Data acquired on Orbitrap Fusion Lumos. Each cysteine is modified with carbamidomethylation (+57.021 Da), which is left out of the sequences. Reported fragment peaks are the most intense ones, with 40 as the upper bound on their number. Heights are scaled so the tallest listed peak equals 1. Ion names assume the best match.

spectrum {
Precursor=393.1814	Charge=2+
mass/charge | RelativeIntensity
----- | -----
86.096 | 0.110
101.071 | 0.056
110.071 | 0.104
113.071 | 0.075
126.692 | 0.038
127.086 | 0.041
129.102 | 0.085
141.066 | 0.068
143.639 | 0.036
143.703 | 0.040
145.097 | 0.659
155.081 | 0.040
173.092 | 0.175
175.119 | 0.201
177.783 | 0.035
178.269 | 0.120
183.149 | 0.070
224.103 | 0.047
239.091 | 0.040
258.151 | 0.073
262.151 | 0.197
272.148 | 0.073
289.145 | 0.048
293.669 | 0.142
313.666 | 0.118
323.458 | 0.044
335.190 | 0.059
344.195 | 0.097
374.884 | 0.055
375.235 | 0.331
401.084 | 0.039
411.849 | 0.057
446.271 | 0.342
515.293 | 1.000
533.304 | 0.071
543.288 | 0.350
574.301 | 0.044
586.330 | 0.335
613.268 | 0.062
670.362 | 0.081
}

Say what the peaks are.
175.12 y1; 262.15 y2; 375.24 y3; 446.27 y4; 613.27 y5; 173.09 b2; 515.29 y5-98; 258.15 y5-98(2+); 586.33 y6-98; 293.67 y6-98(2+); 155.08 b2-18; 145.10 a2; 344.20 precursor-98(2+); 86.10 immonium L/I

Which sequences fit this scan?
{"TAS(+79.97)ALSR": "99%"}

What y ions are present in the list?
y1, y2, y3, y4 and y5.

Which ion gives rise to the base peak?
Assignment for m/z 515.293: y5-98, i.e. the last 5 residues (SALSR), charge 1+ after loss of phosphoric acid.

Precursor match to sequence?
A theoretical m/z of 393.1813 puts the error at +0.3 ppm.

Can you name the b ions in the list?
b2.